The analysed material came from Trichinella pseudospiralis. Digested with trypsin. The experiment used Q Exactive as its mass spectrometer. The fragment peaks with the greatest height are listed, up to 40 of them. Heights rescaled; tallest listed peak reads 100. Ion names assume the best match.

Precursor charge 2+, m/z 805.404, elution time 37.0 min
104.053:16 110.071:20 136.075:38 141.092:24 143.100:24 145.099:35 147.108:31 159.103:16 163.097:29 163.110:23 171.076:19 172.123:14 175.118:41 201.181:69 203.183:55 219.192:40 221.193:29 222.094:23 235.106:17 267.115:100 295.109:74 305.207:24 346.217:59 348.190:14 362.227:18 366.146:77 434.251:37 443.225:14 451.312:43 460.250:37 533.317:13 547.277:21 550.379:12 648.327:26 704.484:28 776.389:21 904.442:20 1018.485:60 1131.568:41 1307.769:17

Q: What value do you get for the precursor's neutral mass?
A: Neutral mass = 2 × (m/z − 1.00728) = 1608.793 Da.

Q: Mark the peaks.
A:
175.118  y1 +R
460.250  y4 +PST
547.277  y5 +S
648.327  y6 +T
776.389  y7 +Q
904.442  y8 +Q
1018.485  y9 +N
1131.568  y10 +L
295.109  b2 +MY
366.146  b3 +A
443.225  y4-NH3
267.115  a2
235.106  internal YA
348.190  internal YAL
104.053  immonium M
136.075  immonium Y

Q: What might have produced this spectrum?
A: MYALLNQQTSPSTR - very high